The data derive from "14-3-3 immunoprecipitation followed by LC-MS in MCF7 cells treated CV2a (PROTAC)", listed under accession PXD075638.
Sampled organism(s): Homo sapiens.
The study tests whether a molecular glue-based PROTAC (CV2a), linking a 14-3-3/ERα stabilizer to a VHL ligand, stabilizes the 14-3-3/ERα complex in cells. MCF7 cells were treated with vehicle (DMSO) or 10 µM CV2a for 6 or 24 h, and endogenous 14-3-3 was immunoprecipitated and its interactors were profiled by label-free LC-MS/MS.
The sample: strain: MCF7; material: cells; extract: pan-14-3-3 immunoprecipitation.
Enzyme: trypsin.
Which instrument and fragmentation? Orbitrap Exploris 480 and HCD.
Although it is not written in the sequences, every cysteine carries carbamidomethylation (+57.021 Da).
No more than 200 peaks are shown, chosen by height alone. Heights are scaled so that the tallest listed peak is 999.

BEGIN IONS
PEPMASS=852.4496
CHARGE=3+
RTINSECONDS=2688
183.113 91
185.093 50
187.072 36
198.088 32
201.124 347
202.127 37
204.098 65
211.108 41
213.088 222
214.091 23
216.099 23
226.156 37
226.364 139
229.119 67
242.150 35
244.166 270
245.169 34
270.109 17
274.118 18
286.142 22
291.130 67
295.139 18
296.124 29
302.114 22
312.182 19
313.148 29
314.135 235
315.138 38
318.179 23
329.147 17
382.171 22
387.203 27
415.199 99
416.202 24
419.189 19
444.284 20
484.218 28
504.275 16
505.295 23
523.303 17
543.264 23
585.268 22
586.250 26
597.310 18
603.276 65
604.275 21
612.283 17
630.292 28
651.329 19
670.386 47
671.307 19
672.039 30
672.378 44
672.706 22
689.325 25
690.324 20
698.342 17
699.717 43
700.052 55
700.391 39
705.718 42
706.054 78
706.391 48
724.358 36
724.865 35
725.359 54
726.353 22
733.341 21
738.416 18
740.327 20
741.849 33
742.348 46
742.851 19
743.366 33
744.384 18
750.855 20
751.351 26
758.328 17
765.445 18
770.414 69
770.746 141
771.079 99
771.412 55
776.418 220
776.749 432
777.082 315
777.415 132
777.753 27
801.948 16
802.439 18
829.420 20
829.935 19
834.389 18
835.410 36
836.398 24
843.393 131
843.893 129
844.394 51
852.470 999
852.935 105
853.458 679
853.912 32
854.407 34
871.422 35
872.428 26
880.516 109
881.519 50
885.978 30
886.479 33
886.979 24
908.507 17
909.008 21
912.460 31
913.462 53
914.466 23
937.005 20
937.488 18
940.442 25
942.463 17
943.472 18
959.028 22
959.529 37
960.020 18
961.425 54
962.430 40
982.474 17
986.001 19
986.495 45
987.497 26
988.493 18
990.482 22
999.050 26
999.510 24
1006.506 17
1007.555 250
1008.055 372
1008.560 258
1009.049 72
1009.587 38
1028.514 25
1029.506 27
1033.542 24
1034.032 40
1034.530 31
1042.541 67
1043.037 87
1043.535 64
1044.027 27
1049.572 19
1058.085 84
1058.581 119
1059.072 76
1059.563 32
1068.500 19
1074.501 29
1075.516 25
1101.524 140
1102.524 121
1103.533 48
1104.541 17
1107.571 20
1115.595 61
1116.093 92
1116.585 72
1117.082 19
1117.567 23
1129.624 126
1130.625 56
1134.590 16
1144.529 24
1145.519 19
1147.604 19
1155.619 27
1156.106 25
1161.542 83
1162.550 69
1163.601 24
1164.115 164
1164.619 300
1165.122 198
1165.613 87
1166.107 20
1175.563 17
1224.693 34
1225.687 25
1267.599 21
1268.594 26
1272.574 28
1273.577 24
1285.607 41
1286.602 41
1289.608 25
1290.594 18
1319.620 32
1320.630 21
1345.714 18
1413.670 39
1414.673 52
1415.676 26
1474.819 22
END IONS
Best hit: EVPDTPTNVQHLTDKPLPESIPK
ID confidence: strong, 90%
Other contenders: n/a
Theoretical neutral mass: 2554.3279 Da
Mass error: -0.4 ppm
Matched intensity: 39%
Bond coverage: 13 of 22
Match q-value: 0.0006
Order taken from the database: E1-V2, N8-V9, H11-L12, T13-K15, P16-L17, P18-E19, S20-I21, P22-K23
Labelled peaks: a2 = 201.12, a2+i = 202.13, b2-H2O = 211.11, y2-H2O = 226.16, b2 = 229.12, y2 = 244.17, y2+i = 245.17, int(PDT-H2O) = 296.12, int(PDT) = 314.14, int(PDT)+i = 315.14, y4 = 444.28, y6 = 670.39, y7-H2O = 765.45, y21³⁺ = 776.42, y21³⁺+i = 776.75, y21³⁺+2i = 777.08, y21³⁺+3i = 777.42, y14²⁺ = 801.95, b15-H2O²⁺ = 829.42, y8 = 880.52, y8+i = 881.52, y16²⁺ = 908.51, y16²⁺+i = 909.01, y17²⁺ = 959.03, y17²⁺+i = 959.53, y18-NH3²⁺ = 999.05, y18²⁺ = 1007.56, y18²⁺+i = 1008.06, y18²⁺+2i = 1008.56, y19-NH3²⁺ = 1049.57, y19²⁺ = 1058.09, y19²⁺+i = 1058.58, y20²⁺ = 1115.60, y20²⁺+i = 1116.09, y20²⁺+2i = 1116.59, y20²⁺+3i = 1117.08, b21-H2O²⁺ = 1147.60, y21-NH3²⁺ = 1155.62, y21²⁺ = 1164.12, y21²⁺+i = 1164.62, y21²⁺+2i = 1165.12, y21²⁺+3i = 1165.61, y11 = 1224.69, y11+i = 1225.69, y13 = 1474.82